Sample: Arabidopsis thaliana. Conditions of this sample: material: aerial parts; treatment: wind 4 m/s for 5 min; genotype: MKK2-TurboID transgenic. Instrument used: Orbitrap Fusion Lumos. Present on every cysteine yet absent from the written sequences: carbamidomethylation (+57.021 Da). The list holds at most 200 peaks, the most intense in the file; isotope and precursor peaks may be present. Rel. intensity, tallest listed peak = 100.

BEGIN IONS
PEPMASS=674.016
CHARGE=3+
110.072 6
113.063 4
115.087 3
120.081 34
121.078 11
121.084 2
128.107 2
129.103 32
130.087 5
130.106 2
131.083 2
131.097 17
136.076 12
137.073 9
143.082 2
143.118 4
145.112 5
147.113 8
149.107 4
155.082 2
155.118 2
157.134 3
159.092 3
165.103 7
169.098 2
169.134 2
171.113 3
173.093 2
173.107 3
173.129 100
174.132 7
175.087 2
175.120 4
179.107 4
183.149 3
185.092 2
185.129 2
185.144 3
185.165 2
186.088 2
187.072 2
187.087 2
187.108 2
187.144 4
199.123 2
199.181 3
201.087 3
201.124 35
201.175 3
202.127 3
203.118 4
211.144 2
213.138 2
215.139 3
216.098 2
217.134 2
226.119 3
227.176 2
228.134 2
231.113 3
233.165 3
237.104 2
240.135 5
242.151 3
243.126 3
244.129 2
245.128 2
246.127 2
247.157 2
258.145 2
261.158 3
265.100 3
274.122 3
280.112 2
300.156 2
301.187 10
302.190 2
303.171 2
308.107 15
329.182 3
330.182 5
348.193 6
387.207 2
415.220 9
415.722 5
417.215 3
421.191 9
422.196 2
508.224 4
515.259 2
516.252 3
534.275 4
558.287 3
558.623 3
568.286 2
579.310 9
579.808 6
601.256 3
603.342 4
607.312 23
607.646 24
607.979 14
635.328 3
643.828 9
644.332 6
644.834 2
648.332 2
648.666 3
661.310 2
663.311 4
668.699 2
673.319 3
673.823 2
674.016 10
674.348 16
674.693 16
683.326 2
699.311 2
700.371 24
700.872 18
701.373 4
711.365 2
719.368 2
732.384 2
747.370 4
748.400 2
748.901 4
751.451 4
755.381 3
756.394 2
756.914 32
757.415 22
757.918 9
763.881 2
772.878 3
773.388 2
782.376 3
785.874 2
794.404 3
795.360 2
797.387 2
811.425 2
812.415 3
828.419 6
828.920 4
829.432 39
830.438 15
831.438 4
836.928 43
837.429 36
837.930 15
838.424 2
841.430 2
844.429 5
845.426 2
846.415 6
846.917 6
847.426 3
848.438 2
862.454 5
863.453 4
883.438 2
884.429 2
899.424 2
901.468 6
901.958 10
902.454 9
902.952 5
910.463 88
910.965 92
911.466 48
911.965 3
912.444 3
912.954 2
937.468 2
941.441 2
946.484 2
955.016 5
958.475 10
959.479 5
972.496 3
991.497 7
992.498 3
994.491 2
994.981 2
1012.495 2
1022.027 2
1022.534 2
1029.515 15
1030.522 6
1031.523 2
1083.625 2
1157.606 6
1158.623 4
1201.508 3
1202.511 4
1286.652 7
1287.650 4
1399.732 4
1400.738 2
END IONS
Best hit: SIFCIIEKAEPERWNK - confident, 99%
Modified residues: only the fixed ones | Formula: C91H142N24O26S | Calculated mass: 2019.0248 Da | Intensity explained: 75% | Taxon: Arabidopsis thaliana | Residues the ladder does not order: S1-I2, R13-W14
Peaks accounted for: 120.081 = imm. F | 121.084 = imm. F iso1 | 129.103 = y1-H2O | 130.087 = y1-NH3 | 130.106 = y1-H2O iso1 | 131.083 = y2²⁺ | 147.113 = y1 | 159.092 = imm. W | 173.093 = internal-AE-CO | 173.129 = a2 | 174.132 = a2 iso1 | 199.181 = internal-II-CO | 201.087 = internal-AE | 201.124 = b2 | 202.127 = b2 iso1 | 227.176 = internal-II | 240.135 = internal-EK-H2O | 246.127 = internal-CI-CO | 258.145 = internal-EK | 261.158 = y2 | 274.122 = internal-CI | 280.112 = internal-FC-CO | 308.107 = internal-FC | 329.182 = internal-EKA | 330.182 = b3-H2O | 348.193 = b3 | 387.207 = internal-CII | 415.220 = y6²⁺ | 415.722 = y6²⁺ iso1 | 421.191 = internal-IFC | 422.196 = internal-IFC iso1 | 508.224 = b4 | 515.259 = y8²⁺ | 516.252 = internal-CIIE | 534.275 = internal-IFCI | 558.287 = y13³⁺ | 558.623 = y13³⁺ iso1 | 579.310 = y9²⁺ | 579.808 = y9²⁺ iso1 | 603.342 = y4 | 607.312 = y14³⁺ | 607.646 = y14³⁺ iso1 | 607.979 = y14³⁺ iso2 | 643.828 = y10²⁺ | 644.332 = y10²⁺ iso1 | 644.834 = y10²⁺ iso2 | 674.016 = parent³⁺ | 674.348 = parent³⁺ iso1 | 674.693 = parent³⁺ iso2 | 683.326 = internal-PERWN | 700.371 = y11²⁺ | 700.872 = y11²⁺ iso1 | 701.373 = y11²⁺ iso2 | 732.384 = y5 | 748.400 = y12-NH3²⁺ | 748.901 = y12-NH3²⁺ iso1 | 756.914 = y12²⁺ | 757.415 = y12²⁺ iso1 | 757.918 = y12²⁺ iso2 | 811.425 = y6-H2O | 828.419 = y13-NH3²⁺ | 828.920 = y13-NH3²⁺ iso1 | 829.432 = y6 | 830.438 = y6 iso1 | 831.438 = y6 iso2 | 836.928 = y13²⁺ | 837.429 = y13²⁺ iso1 | 837.930 = y13²⁺ iso2 | 838.424 = y13²⁺ iso3 | 901.958 = y14-NH3²⁺ | 902.454 = y14-NH3²⁺ iso1 | 902.952 = y14-NH3²⁺ iso2 | 910.463 = y14²⁺ | 910.965 = y14²⁺ iso1 | 911.466 = y14²⁺ iso2 | 911.965 = y14²⁺ iso3 | 937.468 = b15²⁺ | 941.441 = y7-NH3 | 958.475 = y7 | 959.479 = y7 iso1 | 1012.495 = y8-NH3 | 1029.515 = y8 | 1030.522 = y8 iso1 | 1031.523 = y8 iso2 | 1157.606 = y9 | 1158.623 = y9 iso1 | 1286.652 = y10 | 1287.650 = y10 iso1 | 1399.732 = y11 | 1400.738 = y11 iso1